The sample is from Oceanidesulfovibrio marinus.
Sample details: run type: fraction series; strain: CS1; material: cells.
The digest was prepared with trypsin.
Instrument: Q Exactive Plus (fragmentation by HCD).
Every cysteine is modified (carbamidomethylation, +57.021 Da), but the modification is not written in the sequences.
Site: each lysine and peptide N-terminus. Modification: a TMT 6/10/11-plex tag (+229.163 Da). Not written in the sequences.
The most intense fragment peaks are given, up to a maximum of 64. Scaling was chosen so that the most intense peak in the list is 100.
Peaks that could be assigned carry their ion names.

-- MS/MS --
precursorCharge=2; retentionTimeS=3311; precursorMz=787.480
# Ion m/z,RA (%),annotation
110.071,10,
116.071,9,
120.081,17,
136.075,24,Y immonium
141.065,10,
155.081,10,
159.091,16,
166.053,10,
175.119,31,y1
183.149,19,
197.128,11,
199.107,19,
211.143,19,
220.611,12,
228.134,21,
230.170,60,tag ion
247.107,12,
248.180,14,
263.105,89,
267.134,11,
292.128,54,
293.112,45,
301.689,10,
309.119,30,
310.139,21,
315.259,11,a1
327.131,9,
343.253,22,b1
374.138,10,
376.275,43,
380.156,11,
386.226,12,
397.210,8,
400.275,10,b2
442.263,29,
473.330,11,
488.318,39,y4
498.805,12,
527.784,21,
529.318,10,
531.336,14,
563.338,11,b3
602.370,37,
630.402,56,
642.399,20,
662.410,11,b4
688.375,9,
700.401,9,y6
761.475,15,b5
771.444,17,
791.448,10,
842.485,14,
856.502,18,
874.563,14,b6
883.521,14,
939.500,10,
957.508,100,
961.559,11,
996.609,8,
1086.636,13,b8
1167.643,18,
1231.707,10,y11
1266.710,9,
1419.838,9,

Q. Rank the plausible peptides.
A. LGYVVLPDSILR
Confidence: confident, 99%

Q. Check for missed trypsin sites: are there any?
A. The peptide contains none.

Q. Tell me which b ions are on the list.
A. b1, b2, b3, b4, b5, b6 and b8.

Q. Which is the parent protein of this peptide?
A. Response regulator (E8L03_15860, A0ABX6NL02), residues 190 to 201; it is shared, with other genes numbering 1.